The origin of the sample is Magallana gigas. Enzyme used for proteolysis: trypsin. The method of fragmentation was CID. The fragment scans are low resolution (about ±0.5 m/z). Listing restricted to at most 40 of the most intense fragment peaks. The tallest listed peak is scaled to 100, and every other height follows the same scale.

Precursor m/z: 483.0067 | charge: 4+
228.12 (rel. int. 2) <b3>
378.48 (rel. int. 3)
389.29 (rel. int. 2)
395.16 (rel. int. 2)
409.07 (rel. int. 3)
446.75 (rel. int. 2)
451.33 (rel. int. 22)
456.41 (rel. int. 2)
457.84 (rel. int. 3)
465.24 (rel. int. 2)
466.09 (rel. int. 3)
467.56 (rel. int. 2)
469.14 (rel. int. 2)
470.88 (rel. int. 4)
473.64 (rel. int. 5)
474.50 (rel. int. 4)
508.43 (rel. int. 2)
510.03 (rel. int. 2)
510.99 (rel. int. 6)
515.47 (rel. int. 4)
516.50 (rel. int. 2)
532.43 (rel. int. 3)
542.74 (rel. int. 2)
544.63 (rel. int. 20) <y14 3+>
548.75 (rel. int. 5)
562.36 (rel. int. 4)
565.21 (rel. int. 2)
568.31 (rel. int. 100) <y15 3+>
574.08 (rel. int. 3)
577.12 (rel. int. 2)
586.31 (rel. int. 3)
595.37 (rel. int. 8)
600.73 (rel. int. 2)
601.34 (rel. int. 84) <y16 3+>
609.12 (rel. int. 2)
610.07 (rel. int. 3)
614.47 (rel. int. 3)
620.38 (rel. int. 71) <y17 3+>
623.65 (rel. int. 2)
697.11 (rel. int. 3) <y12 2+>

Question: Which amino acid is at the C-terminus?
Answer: Lysine, K.

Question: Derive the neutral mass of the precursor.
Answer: The m/z less the proton mass (1.00728), all multiplied by 4, is 1927.998 Da.

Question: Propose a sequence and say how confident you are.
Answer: AGVATHFVQSDKLADLEK
Assignment confidence: 99%

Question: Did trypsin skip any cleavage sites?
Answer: 1, C-terminal to K12.

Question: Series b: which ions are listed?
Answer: b3.